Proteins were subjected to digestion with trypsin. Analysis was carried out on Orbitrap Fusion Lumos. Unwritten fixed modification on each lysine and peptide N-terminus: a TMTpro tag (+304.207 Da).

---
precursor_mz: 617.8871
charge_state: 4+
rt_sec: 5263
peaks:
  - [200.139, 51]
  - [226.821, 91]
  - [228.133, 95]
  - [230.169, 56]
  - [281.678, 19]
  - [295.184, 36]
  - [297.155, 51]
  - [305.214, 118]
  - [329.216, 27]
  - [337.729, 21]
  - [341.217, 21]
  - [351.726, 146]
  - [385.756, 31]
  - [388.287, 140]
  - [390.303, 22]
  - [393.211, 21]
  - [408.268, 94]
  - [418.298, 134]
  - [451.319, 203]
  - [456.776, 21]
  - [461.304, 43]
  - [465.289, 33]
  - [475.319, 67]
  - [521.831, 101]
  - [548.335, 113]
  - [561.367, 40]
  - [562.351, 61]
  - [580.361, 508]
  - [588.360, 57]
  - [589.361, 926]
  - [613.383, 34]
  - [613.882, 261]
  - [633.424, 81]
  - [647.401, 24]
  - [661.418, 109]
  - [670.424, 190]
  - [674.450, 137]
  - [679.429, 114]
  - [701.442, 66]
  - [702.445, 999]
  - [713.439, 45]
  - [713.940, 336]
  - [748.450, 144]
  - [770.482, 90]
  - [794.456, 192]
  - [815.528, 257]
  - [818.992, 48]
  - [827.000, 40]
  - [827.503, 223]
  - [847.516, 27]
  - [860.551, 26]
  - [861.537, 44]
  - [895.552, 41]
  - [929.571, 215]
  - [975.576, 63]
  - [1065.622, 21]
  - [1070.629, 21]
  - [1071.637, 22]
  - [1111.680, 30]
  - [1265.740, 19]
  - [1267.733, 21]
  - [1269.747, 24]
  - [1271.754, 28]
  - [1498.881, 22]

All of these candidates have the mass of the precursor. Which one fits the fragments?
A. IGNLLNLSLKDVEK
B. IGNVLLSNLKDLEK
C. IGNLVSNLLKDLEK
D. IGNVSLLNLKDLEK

A, that is, IGNLLNLSLKDVEK. b and y ions with a match: 16 for A, 5 for B, 6 for C and 5 for D.

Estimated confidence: 0.99
Peak annotations: b(4) = 702.445, b(3) = 589.361, y(2) = 580.361, y(7)²⁺ = 713.940, y(5)²⁺ = 613.882, b(5) = 815.528, y(9)²⁺ = 827.503, b(6) = 929.571, y(1) = 451.319, y(4) = 794.456, y(6)²⁺ = 670.424, internal-SLKD = 748.450, a(4) = 674.450, b(1) = 418.298, intact tag = 305.214, y(3) = 679.429, internal-KD = 548.335, y(3)-H2O = 661.418, internal-NL = 228.133, y(8)²⁺ = 770.482, internal-SLK = 633.424, b(2) = 475.319, y(2)-H2O = 562.351, internal-NL-CO = 200.139, y(9)-NH3²⁺ = 818.992, b(11)²⁺ = 895.552, a(3) = 561.367, p-H2O⁴⁺ = 613.383, b(8)-H2O = 1111.680, internal-KDV = 647.401, a(1) = 390.303, internal-NLL = 341.217, y(2)-H2O²⁺ = 281.678